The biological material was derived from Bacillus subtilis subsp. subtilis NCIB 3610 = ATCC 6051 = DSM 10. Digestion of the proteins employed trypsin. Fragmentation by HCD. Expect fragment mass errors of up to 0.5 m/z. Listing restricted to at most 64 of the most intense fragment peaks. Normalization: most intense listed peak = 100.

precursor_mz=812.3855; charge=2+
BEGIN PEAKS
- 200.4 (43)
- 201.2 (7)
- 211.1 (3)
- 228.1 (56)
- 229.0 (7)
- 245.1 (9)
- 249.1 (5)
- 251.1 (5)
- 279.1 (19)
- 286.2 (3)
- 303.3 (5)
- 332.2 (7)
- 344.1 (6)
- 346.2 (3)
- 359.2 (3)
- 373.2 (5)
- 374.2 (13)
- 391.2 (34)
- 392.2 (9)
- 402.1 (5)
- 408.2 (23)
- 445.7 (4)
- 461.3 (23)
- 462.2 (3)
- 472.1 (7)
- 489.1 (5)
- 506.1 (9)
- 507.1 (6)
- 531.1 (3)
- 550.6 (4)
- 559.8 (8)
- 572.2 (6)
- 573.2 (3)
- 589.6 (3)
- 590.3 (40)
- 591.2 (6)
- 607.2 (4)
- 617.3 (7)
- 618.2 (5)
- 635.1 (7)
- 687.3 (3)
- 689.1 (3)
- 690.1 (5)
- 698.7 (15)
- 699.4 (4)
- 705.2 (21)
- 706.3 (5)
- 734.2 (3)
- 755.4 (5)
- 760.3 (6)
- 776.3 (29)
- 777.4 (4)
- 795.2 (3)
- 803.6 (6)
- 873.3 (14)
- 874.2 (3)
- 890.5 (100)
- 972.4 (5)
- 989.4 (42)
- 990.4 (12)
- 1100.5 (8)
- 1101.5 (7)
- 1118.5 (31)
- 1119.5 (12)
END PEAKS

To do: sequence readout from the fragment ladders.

For precursor m/z 812.3855 and charge 2+: neutral mass 1622.756 Da.

y-ion series, C-terminus onward, starting at 19.018 (water plus a proton):
y2 303.3: +284.3 = a gap that fits F + H, or H + M(+15.99), or K/Q + R (order open)
y3 374.2: +70.9 = A
y4 461.3: +87.1 = S
y5 590.3: +129.0 = E
y6 705.2: +114.9 = D
y7 776.3: +71.1 = A
y8 890.5: +114.2 = N
y9 989.4: +98.9 = V
y10 1118.5: +129.1 = E
Step from the last y ion to MH+: 505.3 = a gap of unknown composition

b ions, from the N-terminus, starting at a proton (1.007):
b2 228.1: +227.1 = a gap that fits A + R, or K/Q + V, or L/I + N (order open)
b3 391.2: +163.1 = Y
b4 506.1: +114.9 = D
b5 635.1: +129.0 = E
b6 734.2: +99.1 = V

That gives [gap 227.1]YDEVNADESA[gap 284.3]; these steps do not settle the rest.

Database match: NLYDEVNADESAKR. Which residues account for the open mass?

- NL: calculated 227.127, observed 227.1
- KR: calculated 284.196, observed 284.3
Whole peptide: calculated 1622.754 Da, measured 1622.756.

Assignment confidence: secure
Explained peaks: {"211.1": "b2-NH3", "228.1": "b2", "286.2": "y2-NH3", "303.3": "y2", "373.2": "b3-H2O", "374.2": "y3", "391.2": "b3", "392.2": "b3 13C", "445.7": "y8²⁺", "461.3": "y4", "462.2": "y4 13C", "489.1": "b4-NH3", "506.1": "b4", "559.8": "y10²⁺", "572.2": "y5-H2O", "590.3": "y5", "591.2": "y5 13C", "607.2": "a5", "635.1": "b5", "687.3": "y6-H2O", "698.7": "y12²⁺", "705.2": "y6", "734.2": "b6", "755.4": "y13²⁺", "776.3": "y7", "777.4": "y7 13C", "873.3": "y8-NH3", "874.2": "y8-NH3 13C", "890.5": "y8", "972.4": "y9-NH3", "989.4": "y9", "990.4": "y9 13C", "1100.5": "y10-H2O", "1118.5": "y10", "1119.5": "y10 13C"}